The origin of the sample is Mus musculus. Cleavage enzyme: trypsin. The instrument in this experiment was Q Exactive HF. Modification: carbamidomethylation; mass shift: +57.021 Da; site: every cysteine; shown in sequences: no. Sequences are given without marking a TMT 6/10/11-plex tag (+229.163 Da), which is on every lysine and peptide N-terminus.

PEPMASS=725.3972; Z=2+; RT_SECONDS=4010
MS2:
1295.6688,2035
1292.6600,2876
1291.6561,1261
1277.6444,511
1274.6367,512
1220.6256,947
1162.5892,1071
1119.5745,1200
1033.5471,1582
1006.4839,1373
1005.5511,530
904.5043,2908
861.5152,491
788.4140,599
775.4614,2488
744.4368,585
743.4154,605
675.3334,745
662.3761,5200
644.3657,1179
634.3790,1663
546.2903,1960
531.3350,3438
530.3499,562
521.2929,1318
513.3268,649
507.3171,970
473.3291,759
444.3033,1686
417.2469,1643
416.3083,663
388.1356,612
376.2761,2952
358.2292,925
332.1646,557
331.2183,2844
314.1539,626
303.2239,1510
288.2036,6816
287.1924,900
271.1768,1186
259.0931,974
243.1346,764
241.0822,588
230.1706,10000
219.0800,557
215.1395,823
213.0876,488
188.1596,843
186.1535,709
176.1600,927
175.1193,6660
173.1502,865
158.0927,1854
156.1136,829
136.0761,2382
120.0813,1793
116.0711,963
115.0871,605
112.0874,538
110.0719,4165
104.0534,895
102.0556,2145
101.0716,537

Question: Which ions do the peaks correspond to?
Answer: 175.1193 is y1 +R, 288.2036 is y2 +I, 417.2469 is y3 +E, 546.2903 is y4 +E, 675.3334 is y5 +E, 788.4140 is y6 +I, 1006.4839 is y8 +SM, 1119.5745 is y9 +L, 331.2183 is b1 +T, 444.3033 is b2 +L, 531.3350 is b3 +S, 662.3761 is b4 +M, 775.4614 is b5 +I, 904.5043 is b6 +E, 1033.5471 is b7 +E, 1162.5892 is b8 +E, 158.0927 is y1-NH3, 271.1768 is y2-NH3, 513.3268 is b3-H2O, 644.3657 is b4-H2O, 303.2239 is a1, 416.3083 is a2, 634.3790 is a4, 1005.5511 is a7, 215.1395 is int IE-CO, 219.0800 is int SM, 241.0822 is int EE-H2O, 243.1346 is int IE, 259.0931 is int EE, 314.1539 is int LSM-H2O, 332.1646 is int LSM, 388.1356 is int EEE, 102.0556 is immonium E, 104.0534 is immonium M, 112.0874 is immonium R-NH3, 230.1706 is cleaved tag

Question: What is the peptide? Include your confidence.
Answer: TLSMIEEEIR
Chance of being right: 0.99

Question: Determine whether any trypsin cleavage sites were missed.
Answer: No site was missed.

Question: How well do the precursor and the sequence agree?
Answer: The m/z calculates to 725.3947, so the error is +3.5 ppm.

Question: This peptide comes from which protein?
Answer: PALM2-AKAP2 fusion protein (Pakap, O54931), residues 934 to 943.

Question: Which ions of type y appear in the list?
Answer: y1, y2, y3, y4, y5, y6, y8 and y9.